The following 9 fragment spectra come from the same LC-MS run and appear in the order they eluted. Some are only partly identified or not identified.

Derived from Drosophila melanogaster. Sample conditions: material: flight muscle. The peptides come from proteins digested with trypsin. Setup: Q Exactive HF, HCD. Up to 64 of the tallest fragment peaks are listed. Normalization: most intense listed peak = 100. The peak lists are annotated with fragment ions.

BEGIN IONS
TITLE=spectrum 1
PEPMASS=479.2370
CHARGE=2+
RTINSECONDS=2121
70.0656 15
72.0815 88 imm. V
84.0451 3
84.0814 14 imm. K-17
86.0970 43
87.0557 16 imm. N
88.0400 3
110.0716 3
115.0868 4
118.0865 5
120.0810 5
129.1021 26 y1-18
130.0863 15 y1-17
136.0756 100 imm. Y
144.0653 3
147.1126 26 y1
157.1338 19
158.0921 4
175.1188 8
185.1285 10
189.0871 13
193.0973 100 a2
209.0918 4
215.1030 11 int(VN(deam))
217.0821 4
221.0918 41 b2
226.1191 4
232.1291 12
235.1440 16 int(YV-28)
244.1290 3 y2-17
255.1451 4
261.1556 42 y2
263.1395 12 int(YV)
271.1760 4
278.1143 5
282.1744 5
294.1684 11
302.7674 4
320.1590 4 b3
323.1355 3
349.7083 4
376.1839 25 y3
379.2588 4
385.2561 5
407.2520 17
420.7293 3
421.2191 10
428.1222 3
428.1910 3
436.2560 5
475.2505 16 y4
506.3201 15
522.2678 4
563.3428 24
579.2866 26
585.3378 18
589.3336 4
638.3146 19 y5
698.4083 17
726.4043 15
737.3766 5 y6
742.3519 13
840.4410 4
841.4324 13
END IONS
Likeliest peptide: GYVYVN(deam)NK
Conf.: confident, 98%
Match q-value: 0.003; From protein: NADH dehydrogenase (ubiquinone) 23 kDa subunit (ND-23, Q9VF27); Protein's organism: Drosophila melanogaster; Residues the ladder does not order: G1-Y2

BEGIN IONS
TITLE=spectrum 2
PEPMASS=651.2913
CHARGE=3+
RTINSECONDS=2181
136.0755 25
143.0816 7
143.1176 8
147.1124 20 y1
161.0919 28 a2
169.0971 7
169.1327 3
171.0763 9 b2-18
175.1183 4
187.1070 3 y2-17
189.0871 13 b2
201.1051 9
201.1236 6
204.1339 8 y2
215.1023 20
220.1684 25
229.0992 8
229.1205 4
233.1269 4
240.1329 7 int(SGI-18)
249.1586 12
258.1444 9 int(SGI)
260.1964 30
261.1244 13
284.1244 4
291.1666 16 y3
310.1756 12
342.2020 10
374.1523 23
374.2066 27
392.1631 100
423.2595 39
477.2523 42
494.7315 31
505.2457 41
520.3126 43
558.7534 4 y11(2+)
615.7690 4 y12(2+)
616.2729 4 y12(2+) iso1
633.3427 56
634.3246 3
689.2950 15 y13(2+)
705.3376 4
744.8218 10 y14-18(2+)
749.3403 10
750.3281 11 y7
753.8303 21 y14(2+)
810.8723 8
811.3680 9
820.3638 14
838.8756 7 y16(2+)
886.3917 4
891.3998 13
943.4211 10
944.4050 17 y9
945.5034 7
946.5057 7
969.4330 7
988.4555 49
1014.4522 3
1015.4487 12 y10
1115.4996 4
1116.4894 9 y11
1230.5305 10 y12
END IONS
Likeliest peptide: TSSGIEFNTAGHSN(deam)QESGK
Conf.: unlikely, 35%
Close rivals: TSSGIEFNTAGHSNQ(deam)ESGK (unlikely, 30%); TSSGIEFN(deam)TAGHSNQESGK (unlikely, 10%)

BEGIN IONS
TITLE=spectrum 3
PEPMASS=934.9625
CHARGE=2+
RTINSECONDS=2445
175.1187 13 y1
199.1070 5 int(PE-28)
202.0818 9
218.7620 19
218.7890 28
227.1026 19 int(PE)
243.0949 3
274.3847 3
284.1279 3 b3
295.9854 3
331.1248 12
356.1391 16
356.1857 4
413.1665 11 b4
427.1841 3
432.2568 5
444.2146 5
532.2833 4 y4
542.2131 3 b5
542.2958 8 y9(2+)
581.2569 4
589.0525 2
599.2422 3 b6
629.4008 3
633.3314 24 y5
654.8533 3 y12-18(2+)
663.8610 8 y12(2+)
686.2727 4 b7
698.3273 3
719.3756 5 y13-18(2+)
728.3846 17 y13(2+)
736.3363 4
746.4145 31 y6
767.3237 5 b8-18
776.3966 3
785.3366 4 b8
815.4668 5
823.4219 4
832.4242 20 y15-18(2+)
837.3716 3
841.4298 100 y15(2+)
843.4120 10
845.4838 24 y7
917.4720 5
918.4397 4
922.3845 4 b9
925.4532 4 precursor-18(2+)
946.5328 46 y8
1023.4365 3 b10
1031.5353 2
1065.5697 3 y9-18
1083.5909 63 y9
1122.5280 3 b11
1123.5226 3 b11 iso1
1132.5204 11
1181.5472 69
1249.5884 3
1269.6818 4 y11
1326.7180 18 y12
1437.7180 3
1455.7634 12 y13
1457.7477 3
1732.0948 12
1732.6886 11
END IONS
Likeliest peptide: ADPEEGSVHTVITQQTR isolated at M+1
Conf.: confident, 99%
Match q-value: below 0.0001; From protein: Muscle-specific protein 300 kDa (Msp300, M9MRD1); Protein's organism: Drosophila melanogaster; Residues the ladder does not order: A1-D2, Q14-T16

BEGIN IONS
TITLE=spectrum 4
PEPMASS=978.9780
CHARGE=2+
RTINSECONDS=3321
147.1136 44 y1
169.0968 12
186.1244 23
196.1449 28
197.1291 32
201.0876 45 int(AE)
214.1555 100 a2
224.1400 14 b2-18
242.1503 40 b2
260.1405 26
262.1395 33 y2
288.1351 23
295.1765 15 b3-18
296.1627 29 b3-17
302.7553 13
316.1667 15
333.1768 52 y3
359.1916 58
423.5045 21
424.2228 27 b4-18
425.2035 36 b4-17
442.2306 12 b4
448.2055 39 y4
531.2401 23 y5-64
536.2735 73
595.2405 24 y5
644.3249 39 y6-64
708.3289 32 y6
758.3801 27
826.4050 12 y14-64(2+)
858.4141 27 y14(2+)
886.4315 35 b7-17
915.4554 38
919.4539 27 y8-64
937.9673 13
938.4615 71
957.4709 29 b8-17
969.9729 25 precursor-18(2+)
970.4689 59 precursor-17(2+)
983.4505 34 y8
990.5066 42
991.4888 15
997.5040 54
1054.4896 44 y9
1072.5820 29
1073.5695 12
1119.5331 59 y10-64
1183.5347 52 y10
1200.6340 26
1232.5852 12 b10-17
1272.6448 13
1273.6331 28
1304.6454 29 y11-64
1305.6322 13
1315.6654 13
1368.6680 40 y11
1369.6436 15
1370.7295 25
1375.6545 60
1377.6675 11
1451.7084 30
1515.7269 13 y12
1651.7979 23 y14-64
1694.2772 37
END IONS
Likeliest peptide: QIAEFK(cam)EAFQLM(ox)DADK
Conf.: probable, 90%
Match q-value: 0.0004; Residues the ladder does not order: Q1-I2, A3-E4, F9-Q10

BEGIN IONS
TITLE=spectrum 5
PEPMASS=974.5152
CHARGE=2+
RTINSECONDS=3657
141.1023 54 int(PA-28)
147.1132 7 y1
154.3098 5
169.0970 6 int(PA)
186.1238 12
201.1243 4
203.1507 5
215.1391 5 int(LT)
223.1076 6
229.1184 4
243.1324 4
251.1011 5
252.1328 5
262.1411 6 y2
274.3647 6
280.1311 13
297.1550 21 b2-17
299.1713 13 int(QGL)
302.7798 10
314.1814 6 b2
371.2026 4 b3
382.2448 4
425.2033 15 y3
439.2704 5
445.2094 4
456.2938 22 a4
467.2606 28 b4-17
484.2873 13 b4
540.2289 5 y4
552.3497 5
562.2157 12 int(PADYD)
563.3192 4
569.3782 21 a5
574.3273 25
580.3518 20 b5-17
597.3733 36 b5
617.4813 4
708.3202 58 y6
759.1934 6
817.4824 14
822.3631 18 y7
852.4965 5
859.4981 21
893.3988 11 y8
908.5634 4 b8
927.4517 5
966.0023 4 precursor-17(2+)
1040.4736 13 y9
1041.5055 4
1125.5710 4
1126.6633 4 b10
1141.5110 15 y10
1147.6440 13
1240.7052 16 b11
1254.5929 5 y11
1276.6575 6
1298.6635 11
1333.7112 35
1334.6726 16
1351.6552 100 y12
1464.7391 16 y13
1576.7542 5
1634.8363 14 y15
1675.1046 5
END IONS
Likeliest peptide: K(cam)QGLLPLTFANPADYDK
Conf.: possible, 55%
Close rivals: (cam)-KQGLLPLTFANPADYDK (unlikely, 35%)
From protein: Aconitate hydratase, mitochondrial (mAcon1, Q9VIE8); Protein's organism: Drosophila melanogaster

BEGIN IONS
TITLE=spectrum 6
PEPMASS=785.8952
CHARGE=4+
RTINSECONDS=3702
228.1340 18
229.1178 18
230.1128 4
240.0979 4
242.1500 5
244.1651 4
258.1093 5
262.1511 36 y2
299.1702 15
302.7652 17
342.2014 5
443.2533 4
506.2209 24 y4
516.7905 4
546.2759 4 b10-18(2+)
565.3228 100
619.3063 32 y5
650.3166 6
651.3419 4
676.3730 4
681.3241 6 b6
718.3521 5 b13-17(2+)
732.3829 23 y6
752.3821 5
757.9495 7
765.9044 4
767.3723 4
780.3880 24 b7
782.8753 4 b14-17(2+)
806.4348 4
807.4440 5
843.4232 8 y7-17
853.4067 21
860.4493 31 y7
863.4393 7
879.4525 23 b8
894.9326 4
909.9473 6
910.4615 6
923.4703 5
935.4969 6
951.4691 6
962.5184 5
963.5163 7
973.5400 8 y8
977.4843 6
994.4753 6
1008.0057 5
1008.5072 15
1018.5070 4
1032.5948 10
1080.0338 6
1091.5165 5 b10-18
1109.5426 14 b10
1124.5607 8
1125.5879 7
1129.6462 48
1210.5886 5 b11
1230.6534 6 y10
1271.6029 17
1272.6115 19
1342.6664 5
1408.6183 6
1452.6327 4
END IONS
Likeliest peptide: VIDHTDVVTETQNEQSLEQIQLLEDSR isolated at M+1
Conf.: probable, 85%
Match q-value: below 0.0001; From protein: Titin (sls, Q9I7U4); Protein's organism: Drosophila melanogaster; Residues the ladder does not order: V1-D6, T9-E10, Q12-L17, E18-Q19, E24-D25, S26-R27

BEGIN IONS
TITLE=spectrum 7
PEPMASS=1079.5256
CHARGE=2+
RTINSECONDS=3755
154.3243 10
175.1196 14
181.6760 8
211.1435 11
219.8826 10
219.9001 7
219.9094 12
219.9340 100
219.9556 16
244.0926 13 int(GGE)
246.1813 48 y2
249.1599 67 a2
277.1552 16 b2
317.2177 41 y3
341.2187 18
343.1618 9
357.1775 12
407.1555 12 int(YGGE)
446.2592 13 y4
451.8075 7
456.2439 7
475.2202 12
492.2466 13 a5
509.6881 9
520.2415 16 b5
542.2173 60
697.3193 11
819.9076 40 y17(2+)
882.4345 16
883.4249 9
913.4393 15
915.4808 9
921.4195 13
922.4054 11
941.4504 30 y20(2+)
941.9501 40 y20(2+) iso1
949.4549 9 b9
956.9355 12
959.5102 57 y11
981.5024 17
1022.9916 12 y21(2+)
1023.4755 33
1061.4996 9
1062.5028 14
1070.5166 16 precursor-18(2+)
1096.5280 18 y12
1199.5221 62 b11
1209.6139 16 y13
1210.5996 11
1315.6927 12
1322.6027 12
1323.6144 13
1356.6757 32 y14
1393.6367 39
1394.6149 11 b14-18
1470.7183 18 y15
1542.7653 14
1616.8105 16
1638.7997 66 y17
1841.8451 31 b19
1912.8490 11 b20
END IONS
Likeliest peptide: LYGGEPANFLDVGGGATAEAVK with a sodium ion in place of a proton (+21.982 Da) (unlocalised)
Conf.: probable, 90%
From protein: Succinate--CoA ligase [ADP-forming] subunit beta, mitochondrial (ScsbetaA, Q95U38); Protein's organism: Drosophila melanogaster

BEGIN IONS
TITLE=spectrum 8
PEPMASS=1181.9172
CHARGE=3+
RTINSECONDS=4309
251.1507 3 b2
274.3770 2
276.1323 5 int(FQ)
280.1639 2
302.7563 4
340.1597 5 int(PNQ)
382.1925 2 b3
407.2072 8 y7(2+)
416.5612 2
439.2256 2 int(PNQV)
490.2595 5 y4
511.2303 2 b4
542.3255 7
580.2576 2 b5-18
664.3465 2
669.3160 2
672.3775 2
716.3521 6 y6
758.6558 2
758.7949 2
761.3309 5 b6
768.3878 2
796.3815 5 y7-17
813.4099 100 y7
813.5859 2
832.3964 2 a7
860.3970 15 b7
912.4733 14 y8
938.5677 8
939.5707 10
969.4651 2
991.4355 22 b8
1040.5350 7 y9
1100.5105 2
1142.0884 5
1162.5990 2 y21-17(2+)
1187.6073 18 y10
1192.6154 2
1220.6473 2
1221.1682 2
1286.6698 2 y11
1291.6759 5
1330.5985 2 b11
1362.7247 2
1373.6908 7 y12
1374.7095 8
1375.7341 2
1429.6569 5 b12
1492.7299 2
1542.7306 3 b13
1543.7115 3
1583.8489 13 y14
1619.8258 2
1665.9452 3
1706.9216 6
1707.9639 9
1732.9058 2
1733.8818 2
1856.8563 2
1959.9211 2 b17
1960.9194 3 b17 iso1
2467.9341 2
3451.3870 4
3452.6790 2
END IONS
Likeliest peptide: LHMESYVMPNQVISNDTPISVFQVPPESVER isolated at M+1
Conf.: probable, 95%
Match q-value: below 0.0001; From protein: Endonuclease (EndoG, Q7JXB9); Protein's organism: Drosophila melanogaster; Residues the ladder does not order: L1-H2, S5-Y6, P9-Q11, S14-T17, P18-I19, P26-E27, S28-R31

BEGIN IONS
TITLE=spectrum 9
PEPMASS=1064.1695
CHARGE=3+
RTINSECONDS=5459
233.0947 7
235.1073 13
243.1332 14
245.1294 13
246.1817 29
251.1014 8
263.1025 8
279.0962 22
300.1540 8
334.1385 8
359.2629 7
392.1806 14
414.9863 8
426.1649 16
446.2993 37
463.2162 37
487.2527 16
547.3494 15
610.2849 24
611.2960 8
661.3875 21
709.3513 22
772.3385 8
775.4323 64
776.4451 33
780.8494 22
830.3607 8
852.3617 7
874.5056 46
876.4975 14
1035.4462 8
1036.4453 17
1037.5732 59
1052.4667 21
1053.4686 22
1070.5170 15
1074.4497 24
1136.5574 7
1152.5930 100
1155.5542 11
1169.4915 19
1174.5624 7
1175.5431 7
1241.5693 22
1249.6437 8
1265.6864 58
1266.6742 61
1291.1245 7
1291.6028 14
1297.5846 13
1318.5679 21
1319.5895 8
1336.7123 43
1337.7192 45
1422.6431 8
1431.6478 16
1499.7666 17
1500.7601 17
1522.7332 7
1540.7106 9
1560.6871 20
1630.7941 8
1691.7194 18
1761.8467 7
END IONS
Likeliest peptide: unassigned